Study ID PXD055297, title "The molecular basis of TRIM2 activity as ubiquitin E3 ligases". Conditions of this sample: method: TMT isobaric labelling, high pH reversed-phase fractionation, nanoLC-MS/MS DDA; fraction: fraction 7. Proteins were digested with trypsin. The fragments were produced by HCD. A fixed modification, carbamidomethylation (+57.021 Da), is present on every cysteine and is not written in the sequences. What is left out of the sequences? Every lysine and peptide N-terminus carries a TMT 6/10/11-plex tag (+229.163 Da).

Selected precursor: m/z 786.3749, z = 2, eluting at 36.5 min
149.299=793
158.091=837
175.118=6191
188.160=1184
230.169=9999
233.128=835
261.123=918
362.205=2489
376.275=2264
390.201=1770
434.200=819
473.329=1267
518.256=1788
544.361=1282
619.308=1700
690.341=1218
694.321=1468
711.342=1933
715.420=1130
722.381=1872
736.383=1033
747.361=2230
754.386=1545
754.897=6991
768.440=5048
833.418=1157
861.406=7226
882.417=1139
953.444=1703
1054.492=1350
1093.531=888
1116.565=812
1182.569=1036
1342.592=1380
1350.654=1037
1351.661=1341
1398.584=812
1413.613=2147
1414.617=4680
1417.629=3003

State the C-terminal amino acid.
That is arginine (R).

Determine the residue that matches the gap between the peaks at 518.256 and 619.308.
The gap comes to 101.052. The residue that fits is threonine (T), residue mass 101.048.

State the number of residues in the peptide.
Peptide length = 11 residues.

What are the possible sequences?
CQTAGNPYFER (high, 99%)

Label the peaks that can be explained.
{"y1-NH3": 158.091, "y1": 175.118, "intact tag": 230.169, "a1": 362.205, "b1": 390.201, "y3-NH3": 434.200, "b2": 518.256, "b3": 619.308, "b4": 690.341, "y5-NH3": 694.321, "y5": 711.342, "b5": 747.361, "b6": 861.406, "y7": 882.417, "y8": 953.444, "y9": 1054.492}

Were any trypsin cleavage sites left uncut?
Zero.

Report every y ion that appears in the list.
y1, y5, y7, y8 and y9.

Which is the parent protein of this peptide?
Dolichol kinase (Dolk, Q8R2Y3, Mus musculus), residues 97 to 107.

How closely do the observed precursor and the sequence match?
Calculated m/z: 786.3773; error: -3.1 ppm.